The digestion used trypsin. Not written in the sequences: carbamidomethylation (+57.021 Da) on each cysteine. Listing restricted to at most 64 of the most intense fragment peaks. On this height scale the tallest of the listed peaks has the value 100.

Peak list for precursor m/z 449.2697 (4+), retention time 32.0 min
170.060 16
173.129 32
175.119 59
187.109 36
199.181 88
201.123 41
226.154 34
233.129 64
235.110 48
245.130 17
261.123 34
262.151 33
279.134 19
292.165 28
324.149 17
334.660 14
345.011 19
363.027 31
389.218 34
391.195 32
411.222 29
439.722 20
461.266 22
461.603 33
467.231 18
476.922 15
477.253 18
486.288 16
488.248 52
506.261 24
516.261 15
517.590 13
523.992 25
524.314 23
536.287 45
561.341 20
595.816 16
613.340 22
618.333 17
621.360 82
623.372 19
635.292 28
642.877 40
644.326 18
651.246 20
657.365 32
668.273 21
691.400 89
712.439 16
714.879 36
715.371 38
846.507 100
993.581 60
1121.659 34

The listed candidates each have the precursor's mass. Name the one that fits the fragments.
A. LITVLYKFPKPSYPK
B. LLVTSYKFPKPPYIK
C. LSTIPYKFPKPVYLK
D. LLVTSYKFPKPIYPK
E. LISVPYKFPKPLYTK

It is E, LISVPYKFPKPLYTK. Matched b and y ions stand at 0 for A, 0 for B, 1 for C, 0 for D and 10 for E.

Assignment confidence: 0.99
Assigned peaks:
199.18 a2
389.22 int. PYK
411.22 y3
461.27 y11³⁺
461.60 y11³⁺ M+1
524.31 y4
536.29 int. PYKF
561.34 y9²⁺
621.36 y5
642.88 y10²⁺
691.40 y11²⁺
846.51 y7
993.58 y8
1121.66 y9